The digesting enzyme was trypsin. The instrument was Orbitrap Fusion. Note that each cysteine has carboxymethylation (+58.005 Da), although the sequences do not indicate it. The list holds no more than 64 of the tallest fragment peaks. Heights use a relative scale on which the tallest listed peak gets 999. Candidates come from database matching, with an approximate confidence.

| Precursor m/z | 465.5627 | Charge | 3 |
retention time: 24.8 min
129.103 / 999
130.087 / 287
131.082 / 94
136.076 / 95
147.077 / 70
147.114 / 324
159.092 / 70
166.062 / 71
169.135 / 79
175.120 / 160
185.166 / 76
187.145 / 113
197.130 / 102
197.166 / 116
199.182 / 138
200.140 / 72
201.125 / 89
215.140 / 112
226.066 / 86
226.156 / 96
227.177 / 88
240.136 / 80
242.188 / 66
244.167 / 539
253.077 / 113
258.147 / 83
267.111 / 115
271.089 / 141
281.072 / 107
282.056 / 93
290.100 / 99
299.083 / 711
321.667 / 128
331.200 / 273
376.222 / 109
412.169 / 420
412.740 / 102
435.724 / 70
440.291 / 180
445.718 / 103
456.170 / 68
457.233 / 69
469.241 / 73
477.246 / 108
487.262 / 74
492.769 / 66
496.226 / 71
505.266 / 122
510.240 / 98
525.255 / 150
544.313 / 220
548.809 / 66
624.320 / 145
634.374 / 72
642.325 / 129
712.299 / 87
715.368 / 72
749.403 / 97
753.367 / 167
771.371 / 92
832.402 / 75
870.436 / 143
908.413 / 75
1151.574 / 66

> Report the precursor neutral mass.
1393.666 Da, from (m/z − 1.00728) × 3.

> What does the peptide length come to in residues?
11 residues in total.

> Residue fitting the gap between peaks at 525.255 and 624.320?
With a residue mass of 99.068, valine (V) matches the gap of 99.065.

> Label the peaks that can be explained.
mz,ion
147.114,y1+ +K
376.222,y3+ +TQ
505.266,y4+ +E
642.325,y5+ +H
321.667,y5++
771.371,y6+ +E
870.436,y7+ +V
435.724,y7++
548.809,y9++ +LL
299.083,b2+ +CH
412.169,b3+ +L
525.255,b4+ +L
624.320,b5+ +V
753.367,b6+ +E
445.718,b7++ +H
510.240,b8++ +E
129.103,y1-H2O+
130.087,y1-NH3+
258.147,y2-NH3+
281.072,b2-H2O+
271.089,a2+

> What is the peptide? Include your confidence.
CHLLVEHETQK
Reliability: very high, 99%
Looks chimeric with: KISSDLDGHPVPK (3+), giving b2+ 242.188, y2+ 244.167, y4+ 440.291, y6+ 634.374, y7+ 749.403, y11+ 1151.574